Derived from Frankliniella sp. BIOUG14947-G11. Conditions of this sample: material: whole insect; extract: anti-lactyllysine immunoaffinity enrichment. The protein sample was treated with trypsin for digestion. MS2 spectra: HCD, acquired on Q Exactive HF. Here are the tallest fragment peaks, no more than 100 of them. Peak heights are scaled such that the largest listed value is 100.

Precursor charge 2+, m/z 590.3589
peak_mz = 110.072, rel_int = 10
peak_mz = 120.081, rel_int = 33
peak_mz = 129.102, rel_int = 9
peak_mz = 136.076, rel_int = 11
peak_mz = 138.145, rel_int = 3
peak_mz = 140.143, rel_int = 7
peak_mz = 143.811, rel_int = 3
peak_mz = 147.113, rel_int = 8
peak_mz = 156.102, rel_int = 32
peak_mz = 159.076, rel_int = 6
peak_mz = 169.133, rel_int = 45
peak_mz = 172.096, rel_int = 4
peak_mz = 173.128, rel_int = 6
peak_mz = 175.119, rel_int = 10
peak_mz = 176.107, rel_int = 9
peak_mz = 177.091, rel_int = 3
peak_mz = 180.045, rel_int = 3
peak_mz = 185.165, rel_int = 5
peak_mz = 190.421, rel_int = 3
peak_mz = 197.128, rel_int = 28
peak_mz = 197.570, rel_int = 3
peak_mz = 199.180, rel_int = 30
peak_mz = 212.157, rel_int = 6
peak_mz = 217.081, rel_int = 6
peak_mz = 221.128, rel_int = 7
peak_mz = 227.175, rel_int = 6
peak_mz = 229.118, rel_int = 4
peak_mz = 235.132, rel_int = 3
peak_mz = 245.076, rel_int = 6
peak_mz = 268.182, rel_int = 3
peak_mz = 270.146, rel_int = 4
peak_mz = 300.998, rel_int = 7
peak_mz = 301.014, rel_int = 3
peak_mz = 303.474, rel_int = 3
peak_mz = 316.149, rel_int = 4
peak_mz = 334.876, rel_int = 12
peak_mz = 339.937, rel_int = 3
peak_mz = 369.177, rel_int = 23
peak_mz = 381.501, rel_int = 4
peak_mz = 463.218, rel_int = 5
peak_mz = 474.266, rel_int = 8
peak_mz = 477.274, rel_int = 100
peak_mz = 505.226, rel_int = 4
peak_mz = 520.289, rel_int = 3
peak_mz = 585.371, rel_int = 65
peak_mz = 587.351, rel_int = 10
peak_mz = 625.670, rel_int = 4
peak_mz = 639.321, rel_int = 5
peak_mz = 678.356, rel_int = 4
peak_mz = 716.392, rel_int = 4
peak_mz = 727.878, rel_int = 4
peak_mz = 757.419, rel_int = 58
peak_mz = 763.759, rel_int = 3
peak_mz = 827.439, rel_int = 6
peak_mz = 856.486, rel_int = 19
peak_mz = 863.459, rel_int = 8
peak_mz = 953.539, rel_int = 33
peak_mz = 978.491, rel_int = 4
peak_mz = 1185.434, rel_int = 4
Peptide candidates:
  LIPVGDPK[+72.0211]LR - 90%
Monoisotopic mass: 1178.7023 Da; Mass error: +0.8 ppm; Backbone bonds with an ion: 5 of 9; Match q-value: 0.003; Residues whose order the peaks leave open: G5-D6, P7-L9
Fragment ions:
* 169.13 = internal PV-CO
* 175.12 = y1+
* 197.13 = internal PV
* 199.18 = a2+
* 227.18 = b2+
* 369.18 = internal PVGD
* 477.27 = y8++
* 585.37 = y4+
* 757.42 = y6+
* 856.49 = y7+
* 953.54 = y8+